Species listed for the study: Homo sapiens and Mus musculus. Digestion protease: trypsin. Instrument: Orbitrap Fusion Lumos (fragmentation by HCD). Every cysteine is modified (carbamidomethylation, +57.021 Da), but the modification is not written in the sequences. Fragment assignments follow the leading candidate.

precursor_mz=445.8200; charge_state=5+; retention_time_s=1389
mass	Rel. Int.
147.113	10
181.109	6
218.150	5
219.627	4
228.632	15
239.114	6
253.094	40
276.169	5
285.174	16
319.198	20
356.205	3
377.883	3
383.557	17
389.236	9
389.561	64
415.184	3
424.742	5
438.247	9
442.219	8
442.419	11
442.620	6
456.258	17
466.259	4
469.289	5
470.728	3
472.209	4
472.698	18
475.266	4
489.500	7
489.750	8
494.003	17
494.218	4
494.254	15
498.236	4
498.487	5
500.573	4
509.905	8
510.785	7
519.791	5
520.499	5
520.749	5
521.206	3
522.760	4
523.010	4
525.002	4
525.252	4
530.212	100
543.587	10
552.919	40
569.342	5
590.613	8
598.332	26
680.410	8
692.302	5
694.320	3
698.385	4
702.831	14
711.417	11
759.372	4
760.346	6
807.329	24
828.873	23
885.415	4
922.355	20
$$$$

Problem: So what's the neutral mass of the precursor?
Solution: (m/z − 1.00728) × 5 = 2224.064 Da.

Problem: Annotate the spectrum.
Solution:
y1	147.113
y2	218.150
y4-H2O^2	219.627
y4^2	228.632
internal HT	239.114
b2	253.094
y5-H2O^2	276.169
y5^2	285.174
y3	319.198
internal QRA	356.205
y10^3	389.561
b6^2	415.184
y4-H2O	438.247
p-H2O^5	442.219
p-NH3^5	442.419
p-NH3^5 M+1	442.620
y4	456.258
internal QRAL	469.289
b11^3	472.209
b7^2	472.698
b12^3	509.905
b8-H2O^2	521.206
b8^2	530.212
b13^3	552.919
y5	569.342
b14^3	590.613
y6	698.385
b13^2	828.873
b14^2	885.415

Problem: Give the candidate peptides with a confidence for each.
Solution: HDQREYDDQRALEIHTAK
Chance of being right: 0.99
Other candidates: none found